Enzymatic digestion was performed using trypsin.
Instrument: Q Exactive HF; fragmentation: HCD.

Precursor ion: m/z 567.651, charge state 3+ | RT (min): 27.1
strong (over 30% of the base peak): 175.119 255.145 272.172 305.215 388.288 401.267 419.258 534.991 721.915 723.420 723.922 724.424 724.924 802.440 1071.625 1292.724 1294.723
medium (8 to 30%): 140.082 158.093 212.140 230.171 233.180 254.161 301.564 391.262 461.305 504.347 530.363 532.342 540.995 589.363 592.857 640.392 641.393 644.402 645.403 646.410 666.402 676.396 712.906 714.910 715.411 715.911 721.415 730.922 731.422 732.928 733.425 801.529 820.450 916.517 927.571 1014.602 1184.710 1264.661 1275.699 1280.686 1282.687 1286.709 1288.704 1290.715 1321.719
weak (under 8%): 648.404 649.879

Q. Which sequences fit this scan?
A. (tmtpro)-NLGSGS(ph)PK(tmtpro)PR
Confidence in the match: confident

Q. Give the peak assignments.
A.
175.119 → y1
272.172 → y2
801.529 → y4
401.267 → y4++
1282.687 → y9
419.258 → b1
532.342 → b2
589.363 → b3
676.396 → b4
158.093 → y1-NH3
254.161 → y2-H2O
255.145 → y2-NH3
927.571 → y6-H3PO4
1014.602 → y7-H3PO4
1071.625 → y8-H3PO4
1184.710 → y9-H3PO4
592.857 → y9-H3PO4++
715.411 → b5-H2O
802.440 → b6-H3PO4
666.402 → b8-H3PO4++
391.262 → a1
504.347 → a2
648.404 → a4
534.991 → precursor-H3PO4+++
530.363 → internal PK(tmtpro)
305.215 → intact tag

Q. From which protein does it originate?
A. Dihydropyrimidinase-related protein 2 (Dpysl2, A0AAQ4VMY7), residues 22 to 31.

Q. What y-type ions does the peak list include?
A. y1, y2, y4 and y9.

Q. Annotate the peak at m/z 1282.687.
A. The ion observed at m/z 1282.687 is y9. It represents the last 9 residues (LGSGSPKPR), charge 1+.

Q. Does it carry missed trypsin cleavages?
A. None were missed.